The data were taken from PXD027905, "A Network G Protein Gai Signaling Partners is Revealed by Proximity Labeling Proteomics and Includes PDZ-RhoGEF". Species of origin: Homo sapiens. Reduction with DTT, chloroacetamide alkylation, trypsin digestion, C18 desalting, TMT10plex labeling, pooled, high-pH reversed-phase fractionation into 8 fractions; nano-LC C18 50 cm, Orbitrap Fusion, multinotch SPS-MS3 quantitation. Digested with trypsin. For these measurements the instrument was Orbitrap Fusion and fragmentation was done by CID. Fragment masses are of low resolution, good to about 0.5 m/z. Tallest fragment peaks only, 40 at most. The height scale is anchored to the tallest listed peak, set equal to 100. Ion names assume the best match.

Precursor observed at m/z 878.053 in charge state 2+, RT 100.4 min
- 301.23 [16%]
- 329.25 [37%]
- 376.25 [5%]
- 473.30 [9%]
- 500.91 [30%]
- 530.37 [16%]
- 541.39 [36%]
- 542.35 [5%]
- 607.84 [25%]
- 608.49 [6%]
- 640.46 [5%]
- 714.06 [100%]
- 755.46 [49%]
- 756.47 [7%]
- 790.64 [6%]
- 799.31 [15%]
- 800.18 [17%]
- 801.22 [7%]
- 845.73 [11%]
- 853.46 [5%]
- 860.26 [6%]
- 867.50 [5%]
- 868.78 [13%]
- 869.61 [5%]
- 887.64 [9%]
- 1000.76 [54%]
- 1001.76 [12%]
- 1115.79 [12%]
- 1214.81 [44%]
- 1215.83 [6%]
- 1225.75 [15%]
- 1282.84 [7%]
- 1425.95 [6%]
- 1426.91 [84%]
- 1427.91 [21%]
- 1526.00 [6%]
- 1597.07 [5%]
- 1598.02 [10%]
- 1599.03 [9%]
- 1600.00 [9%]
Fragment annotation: 714.06 [y9 2+], 1426.91 [y9], 1000.76 [y5], 755.46 [b5], 1214.81 [y7], 329.25 [b1], 541.39 [b3], 500.91 [y5 2+], 607.84 [y7 2+], 1427.91 [y9 13C], 301.23 [a1], 530.37 [y3], 1225.75 [b7], 1001.76 [y5 13C], 1115.79 [y6], 473.30 [y2], 887.64 [y4], 756.47 [b5 13C], 1282.84 [b8], 1215.83 [y7 13C], 376.25 [y1], 542.35 [b3 13C], 640.46 [b4]
Putative peptide: [TMT6plex]-VPDVDIK[TMT6plex]GPK[TMT6plex]
Estimated probability: 0.99
Theoretical neutral mass: 1754.0911 Da
Matched intensity: 81%
Cleavages seen: 8 of 9
Source protein: Neuroblast differentiation-associated protein AHNAK (AHNAK, Q09666)
Order not fixed by the main ion series: P2-D3